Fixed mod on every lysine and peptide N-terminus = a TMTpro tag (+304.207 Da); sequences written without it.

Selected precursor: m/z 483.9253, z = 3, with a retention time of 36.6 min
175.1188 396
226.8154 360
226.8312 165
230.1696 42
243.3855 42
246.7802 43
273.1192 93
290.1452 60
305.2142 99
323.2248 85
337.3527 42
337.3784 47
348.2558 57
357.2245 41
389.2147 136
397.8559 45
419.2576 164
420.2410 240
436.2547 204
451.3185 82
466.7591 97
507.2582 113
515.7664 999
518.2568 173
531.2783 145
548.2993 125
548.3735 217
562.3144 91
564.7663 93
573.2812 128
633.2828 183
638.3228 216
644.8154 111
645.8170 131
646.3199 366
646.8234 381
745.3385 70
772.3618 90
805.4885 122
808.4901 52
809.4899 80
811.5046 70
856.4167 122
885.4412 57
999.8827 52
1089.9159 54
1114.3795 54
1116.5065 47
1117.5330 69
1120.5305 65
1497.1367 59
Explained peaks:
175.1188 → y1 +R
290.1452 → y2 +D
389.2147 → y3 +V
518.2568 → y4 +E
633.2828 → y5 +D
515.7664 → y8++ +QLR
420.2410 → b1 +N(deam)
548.2993 → b2 +Q
466.7591 → b5++ +LRD
531.2783 → b6++ +E
638.3228 → b8++ +VD
273.1192 → y2-NH3
772.3618 → y6-NH3
885.4412 → y7-NH3
507.2582 → y8-NH3++
305.2142 → cleaved tag
Interpretation: N(deam)QLRDEVDR
Confidence in the match: firm
Modified residues: deamidation on N1 | Molecular formula: C53[13C]7H101N17[15N]2O22 | Cleavages seen: 7 of 8 | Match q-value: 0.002 | Neutral mass: 1448.754 Da

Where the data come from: The peptides come from proteins digested with trypsin. Analysis was carried out on Orbitrap Fusion Lumos.